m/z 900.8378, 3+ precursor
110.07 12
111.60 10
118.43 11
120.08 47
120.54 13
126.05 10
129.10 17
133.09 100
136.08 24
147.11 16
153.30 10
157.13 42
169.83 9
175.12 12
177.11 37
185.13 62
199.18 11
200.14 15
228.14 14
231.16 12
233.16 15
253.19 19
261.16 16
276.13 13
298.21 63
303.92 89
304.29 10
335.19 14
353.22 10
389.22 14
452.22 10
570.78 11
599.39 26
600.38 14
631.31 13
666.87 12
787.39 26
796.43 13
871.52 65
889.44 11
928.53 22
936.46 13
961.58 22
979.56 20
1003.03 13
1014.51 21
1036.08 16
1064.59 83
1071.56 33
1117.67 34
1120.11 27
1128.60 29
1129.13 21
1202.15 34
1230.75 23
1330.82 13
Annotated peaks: {"1064.59": "y20^2", "871.52": "y16^2", "298.21": "b3", "185.13": "b2", "120.08": "F immonium", "157.13": "a2", "1117.67": "y10", "1202.15": "y22^2", "1128.60": "y21^2", "1120.11": "y21-NH3^2", "599.39": "y5", "1230.75": "y11", "928.53": "y17^2", "961.58": "y8", "1036.08": "y19^2", "389.22": "internal-IFQ", "276.13": "internal-FQ", "175.12": "y1"}
Assignment: AIIFQGNTNPTDVVLGVFSKPLITR
Conf.: 0.90
Not ruled out: n/a
Elemental formula: C124H202N32O35
Bonds covered: 12 of 24
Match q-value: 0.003
Protein's organism: Mus musculus
Order not fixed by the main ion series: A1-I2, N7-T8, P10-V14, G16-V17, F18-K20, P21-T24

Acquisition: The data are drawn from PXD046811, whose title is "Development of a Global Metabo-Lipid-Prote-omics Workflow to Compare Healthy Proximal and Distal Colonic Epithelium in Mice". The specimen is from Mus musculus. The sample: genotype: wild type; health: healthy. Digestion was done with trypsin. Fragmentation was carried out by HCD, with Q Exactive HF-X as the instrument.